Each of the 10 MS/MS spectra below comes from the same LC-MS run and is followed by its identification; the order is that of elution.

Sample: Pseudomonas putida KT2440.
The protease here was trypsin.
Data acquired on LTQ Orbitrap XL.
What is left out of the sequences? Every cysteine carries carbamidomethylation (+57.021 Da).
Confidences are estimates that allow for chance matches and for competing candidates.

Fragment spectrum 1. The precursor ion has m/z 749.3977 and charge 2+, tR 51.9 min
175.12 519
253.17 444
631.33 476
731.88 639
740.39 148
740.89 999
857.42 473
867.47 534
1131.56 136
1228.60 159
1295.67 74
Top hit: LRGSVQPEHTFAR [0.90]
Mods: none | Precursor mass error: -2.6 ppm | Explained intensity: 82% | Protein match: Isocitrate lyase (aceA, Q88FI0) | Neutral mass: 1496.781 Da
Ions assigned: y1 at 175.12; b2-17 at 253.17; y5 at 631.33; prec-18^2+ at 740.39; prec-17^2+ at 740.89; y7 at 857.42; b8 at 867.47; y11 at 1228.60

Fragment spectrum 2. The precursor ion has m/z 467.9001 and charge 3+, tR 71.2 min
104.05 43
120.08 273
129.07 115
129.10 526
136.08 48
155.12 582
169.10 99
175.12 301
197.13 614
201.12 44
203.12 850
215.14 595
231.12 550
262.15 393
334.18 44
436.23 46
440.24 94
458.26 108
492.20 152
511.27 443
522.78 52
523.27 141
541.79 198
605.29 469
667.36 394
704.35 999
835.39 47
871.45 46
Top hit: EINSSGFGVAQHR [0.99]
Mods: none | Precursor mass error: -0.9 ppm | Explained intensity: 34% | Protein match: DNA (cytosine-5-)-methyltransferase (PP_3989, Q88FU3) | Neutral mass: 1400.678 Da
Ions assigned: F immonium at 120.08; y1 at 175.12; a2 at 215.14; y6^2+ at 334.18; y8^2+ at 436.23; y3 at 440.24; y4 at 511.27; y10^2+ at 523.27; b12-18^2+ at 605.29; y6 at 667.36; y8 at 871.45

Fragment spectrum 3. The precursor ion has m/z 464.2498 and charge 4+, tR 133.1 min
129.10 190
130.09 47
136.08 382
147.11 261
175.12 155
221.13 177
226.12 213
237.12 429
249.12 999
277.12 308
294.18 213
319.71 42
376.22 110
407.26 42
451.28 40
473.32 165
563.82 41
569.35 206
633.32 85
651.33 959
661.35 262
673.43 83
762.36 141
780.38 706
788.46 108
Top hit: TFQTYSPQIDSLAVKR [0.90]
Mods: none | Precursor mass error: +1.0 ppm | Explained intensity: 36% | Protein match: Large ribosomal subunit protein bL19 (rplS, Q88MV3) | Neutral mass: 1852.970 Da
Ions assigned: Y immonium at 136.08; y1 at 175.12; a2 at 221.13; b2 at 249.12; y10^3+ at 376.22; y8^2+ at 451.28; y4 at 473.32; y10^2+ at 563.82; y6 at 673.43; y7 at 788.46

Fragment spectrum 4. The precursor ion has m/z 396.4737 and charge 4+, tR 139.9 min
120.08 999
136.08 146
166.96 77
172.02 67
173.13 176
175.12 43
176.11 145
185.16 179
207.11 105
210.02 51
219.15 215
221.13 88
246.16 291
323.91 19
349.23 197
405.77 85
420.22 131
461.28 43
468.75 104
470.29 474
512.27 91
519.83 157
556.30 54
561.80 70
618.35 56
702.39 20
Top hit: FTVLVSPHVNKDAR [0.99]
Mods: none | Precursor mass error: +1.9 ppm | Explained intensity: 47% | Protein match: Small ribosomal subunit protein uS10 (rpsJ, Q88QN6) | Neutral mass: 1581.866 Da
Ions assigned: F immonium at 120.08; y1 at 175.12; a2 at 221.13; y2 at 246.16; y7^2+ at 420.22; b4 at 461.28; y8^2+ at 468.75; y9^2+ at 512.27; y10^2+ at 561.80; y11^2+ at 618.35; y6 at 702.39

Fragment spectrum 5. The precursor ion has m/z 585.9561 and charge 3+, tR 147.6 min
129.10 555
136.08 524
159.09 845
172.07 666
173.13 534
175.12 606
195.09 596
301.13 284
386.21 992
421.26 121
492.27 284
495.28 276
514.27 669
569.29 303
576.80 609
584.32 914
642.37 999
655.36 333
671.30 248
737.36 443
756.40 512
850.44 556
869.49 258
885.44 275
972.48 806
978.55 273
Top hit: IAEENNLSETAYFVR [0.99]
Mods: none | Precursor mass error: -0.6 ppm | Explained intensity: 32% | Protein match: Enzyme (PP_4315, Q88EY5) | Neutral mass: 1754.846 Da
Ions assigned: Y immonium at 136.08; y1 at 175.12; y3 at 421.26; y4 at 584.32; y5 at 655.36; b6 at 671.30; y6 at 756.40; y7 at 885.44; y8 at 972.48

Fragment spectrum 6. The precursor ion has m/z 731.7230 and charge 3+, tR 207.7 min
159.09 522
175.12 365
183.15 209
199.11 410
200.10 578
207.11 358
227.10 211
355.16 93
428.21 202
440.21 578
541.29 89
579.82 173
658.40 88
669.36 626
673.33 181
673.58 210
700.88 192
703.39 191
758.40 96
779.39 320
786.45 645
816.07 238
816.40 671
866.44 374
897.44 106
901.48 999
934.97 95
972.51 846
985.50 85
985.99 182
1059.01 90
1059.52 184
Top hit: AQIDLQPINDLADGAQIELR [0.90]
Mods: none | Precursor mass error: +1.6 ppm | Explained intensity: 49% | Protein match: Lipid/polyisoprenoid-binding YceI-like domain-containing protein (PP_0891, Q88PF9) | Neutral mass: 2192.147 Da
Ions assigned: y1 at 175.12; b2 at 200.10; b4 at 428.21; int. PIND at 440.21; b5 at 541.29; y5 at 658.40; b6 at 669.36; y7 at 786.45; y8 at 901.48; y9 at 972.51

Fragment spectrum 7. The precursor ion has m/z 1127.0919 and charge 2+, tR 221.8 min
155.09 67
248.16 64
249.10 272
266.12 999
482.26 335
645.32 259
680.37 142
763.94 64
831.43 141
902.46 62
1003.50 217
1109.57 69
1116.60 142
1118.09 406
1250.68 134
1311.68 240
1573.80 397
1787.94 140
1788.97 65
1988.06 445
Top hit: HQSLTLTENLLTASVYSFTK [0.99]
Mods: none | Precursor mass error: +0.2 ppm | Explained intensity: 89% | Protein match: Xanthine phosphoribosyltransferase (xpt, Q88CB6) | Neutral mass: 2252.169 Da
Ions assigned: y2 at 248.16; b2-17 at 249.10; b2 at 266.12; y4 at 482.26; y5 at 645.32; b6 at 680.37; y7 at 831.43; y8 at 902.46; y9 at 1003.50; y10 at 1116.60; prec-18^2+ at 1118.09; b11 at 1250.68; y14 at 1573.80; y16 at 1787.94; y18 at 1988.06

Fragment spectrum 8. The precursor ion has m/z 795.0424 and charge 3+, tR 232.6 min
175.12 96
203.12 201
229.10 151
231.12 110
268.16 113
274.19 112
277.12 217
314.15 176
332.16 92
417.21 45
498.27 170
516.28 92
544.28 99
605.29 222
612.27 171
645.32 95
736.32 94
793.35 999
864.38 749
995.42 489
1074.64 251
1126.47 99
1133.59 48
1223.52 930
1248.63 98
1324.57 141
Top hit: VMTIAPGIFETPMMAGMSDEVR [0.99]
Mods: none | Precursor mass error: -1.6 ppm | Explained intensity: 93% | Protein match: 3-hydroxyacyl-CoA dehydrogenase type-2 (fadBA, Q88KS5) | Neutral mass: 2382.105 Da
Ions assigned: y1 at 175.12; a2 at 203.12; int. PM at 229.10; b2 at 231.12; int. PGI at 268.16; y2 at 274.19; int. FE at 277.12; b3-18 at 314.15; b3 at 332.16; b5-18 at 498.27; b5 at 516.28; int. PGIFE at 544.28; y5 at 605.29; y11^2+ at 612.27; int. PGIFET at 645.32; y6 at 736.32; y7 at 793.35; y8 at 864.38; y9 at 995.42; y10 at 1126.47; y11 at 1223.52; y12 at 1324.57

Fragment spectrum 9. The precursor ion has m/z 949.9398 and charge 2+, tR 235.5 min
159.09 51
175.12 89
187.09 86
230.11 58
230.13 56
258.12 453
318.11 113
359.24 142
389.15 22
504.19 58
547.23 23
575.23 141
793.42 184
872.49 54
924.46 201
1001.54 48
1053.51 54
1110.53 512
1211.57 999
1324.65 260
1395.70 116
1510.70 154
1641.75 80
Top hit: AWMDAITGEMGYVDALR [0.99]
Mods: none | Precursor mass error: -2.7 ppm | Explained intensity: 89% | Protein match: Catabolite repression control protein (PP_5292, Q88C91) | Neutral mass: 1897.865 Da
Ions assigned: W immonium at 159.09; y1 at 175.12; a2 at 230.13; b2 at 258.12; int. MDA at 318.11; y3 at 359.24; b4 at 504.19; a5 at 547.23; b5 at 575.23; y7 at 793.42; y8 at 924.46; y9 at 1053.51; y10 at 1110.53; y11 at 1211.57; y12 at 1324.65; y13 at 1395.70; y15 at 1641.75

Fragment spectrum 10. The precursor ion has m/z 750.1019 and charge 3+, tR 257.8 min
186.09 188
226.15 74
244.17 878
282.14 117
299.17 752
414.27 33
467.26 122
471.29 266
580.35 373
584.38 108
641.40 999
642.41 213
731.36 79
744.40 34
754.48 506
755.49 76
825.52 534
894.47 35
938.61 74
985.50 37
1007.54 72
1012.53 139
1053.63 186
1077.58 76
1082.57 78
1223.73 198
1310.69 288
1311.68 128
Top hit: QGIPAISTGSLGLDIALGIGGLPK [0.98]
Mods: none | Precursor mass error: +0.0 ppm | Explained intensity: 88% | Protein match: Protein RecA (recA, Q88ME4) | Neutral mass: 2247.284 Da
Ions assigned: b2 at 186.09; y2-18 at 226.15; y2 at 244.17; b3-17 at 282.14; b3 at 299.17; y4 at 414.27; b5 at 467.26; y5 at 471.29; b6 at 580.35; y6 at 584.38; y7 at 641.40; y8 at 754.48; y9 at 825.52; b10-18 at 894.47; y10 at 938.61; b11-18 at 1007.54; y11 at 1053.63; b12 at 1082.57; y13 at 1223.73; b14 at 1310.69